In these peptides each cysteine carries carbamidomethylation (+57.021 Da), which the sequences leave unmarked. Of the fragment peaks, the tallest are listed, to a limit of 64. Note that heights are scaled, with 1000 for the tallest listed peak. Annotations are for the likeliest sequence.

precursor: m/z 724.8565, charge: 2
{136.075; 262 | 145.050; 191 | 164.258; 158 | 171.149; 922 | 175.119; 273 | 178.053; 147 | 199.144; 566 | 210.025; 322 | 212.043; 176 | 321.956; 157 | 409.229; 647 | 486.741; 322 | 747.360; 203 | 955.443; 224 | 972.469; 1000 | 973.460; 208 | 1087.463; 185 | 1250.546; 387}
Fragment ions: 175.119 is y1 | 409.229 is y3 | 747.360 is y6 | 972.469 is y8 | 486.741 is y8++ | 1250.546 is y10 | 199.144 is b2 | 955.443 is y8-NH3 | 171.149 is a2 | 136.075 is Imm-Y
Proposed sequence: VVYDPQSNHPHR
Match probability: 0.90
Modified residues: none | Precursor error: +1.9 ppm | Bond coverage: 5 of 11 | Precursor neutral mass: 1447.698 Da | Order not shown by the fragments: Y3-D4, P5-Q6, S7-H9, P10-H11

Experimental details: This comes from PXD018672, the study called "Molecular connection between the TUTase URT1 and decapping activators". The origin of the sample is Arabidopsis thaliana. Digestion protease: trypsin.